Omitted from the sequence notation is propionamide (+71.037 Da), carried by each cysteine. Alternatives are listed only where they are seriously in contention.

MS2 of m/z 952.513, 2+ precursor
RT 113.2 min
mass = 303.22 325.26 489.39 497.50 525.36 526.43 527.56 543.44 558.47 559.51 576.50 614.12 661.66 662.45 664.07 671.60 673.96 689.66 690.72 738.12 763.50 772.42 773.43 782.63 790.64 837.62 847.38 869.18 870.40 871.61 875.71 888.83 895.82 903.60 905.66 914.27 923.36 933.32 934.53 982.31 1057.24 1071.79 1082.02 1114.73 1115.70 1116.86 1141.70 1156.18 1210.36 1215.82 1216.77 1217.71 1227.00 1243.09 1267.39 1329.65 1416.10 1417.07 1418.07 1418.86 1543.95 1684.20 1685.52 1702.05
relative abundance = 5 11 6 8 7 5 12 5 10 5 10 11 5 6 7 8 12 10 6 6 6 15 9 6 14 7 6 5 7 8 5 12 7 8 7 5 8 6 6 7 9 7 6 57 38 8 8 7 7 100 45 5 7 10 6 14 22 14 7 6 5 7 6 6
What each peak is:
m/z 303.22: y3+
m/z 489.39: b5+
m/z 558.47: b6-H2O+
m/z 576.50: b6+
m/z 661.66: a7+
m/z 662.45: y6+
m/z 671.60: b7-H2O+
m/z 689.66: b7+
m/z 772.42: b8-H2O+ or y14++
m/z 790.64: b8+
m/z 895.82: y16++
m/z 1114.73: y10+
m/z 1115.70: y10+ 13C
m/z 1215.82: y11+
m/z 1216.77: y11+ 13C
m/z 1243.09: b12+
m/z 1416.10: y13+
m/z 1417.07: y13+ 13C
m/z 1543.95: y14+
m/z 1684.20: b16-NH3+
Peptide candidates:
- GGVFQSITPIEIDMIVGK: 0.90
Modified residues: none
Elemental formula: C86H142N20O26S
Monoisotopic mass: 1903.0125 Da
Organism: Homo sapiens

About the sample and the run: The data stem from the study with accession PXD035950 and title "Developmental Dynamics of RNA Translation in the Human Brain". Taxon: Homo sapiens. Sample conditions: material: neurons. The proteins had been digested by trypsin. Mass spectrometer: LTQ Orbitrap Velos. Fragmentation method: CID. Fragment masses are of low resolution, good to about 0.5 m/z.